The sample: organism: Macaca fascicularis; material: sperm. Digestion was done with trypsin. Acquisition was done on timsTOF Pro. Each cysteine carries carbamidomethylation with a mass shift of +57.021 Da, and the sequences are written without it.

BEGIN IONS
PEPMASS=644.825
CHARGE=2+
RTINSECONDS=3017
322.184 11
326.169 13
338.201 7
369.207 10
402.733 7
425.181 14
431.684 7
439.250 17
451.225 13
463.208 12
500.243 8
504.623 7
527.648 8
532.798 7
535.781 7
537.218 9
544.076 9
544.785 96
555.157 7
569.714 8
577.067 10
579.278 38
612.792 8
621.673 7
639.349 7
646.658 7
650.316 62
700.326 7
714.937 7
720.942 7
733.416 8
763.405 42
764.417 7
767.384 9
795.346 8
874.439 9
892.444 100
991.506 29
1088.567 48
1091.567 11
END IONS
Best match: AEPVELAQEFR, 99%
Mods: none
Elemental formula: C57H89N15O19
Ions assigned: y2 (322.184), y3 (451.225), y4 (579.278), y5 (650.316), y6 (763.405), y7 (892.444), y8 (991.506), y9 (1088.567), y9 2+ (544.785), y7-H2O (874.439), y9-H2O 2+ (535.781), int(EPV) (326.169), int(PVEL) (439.250)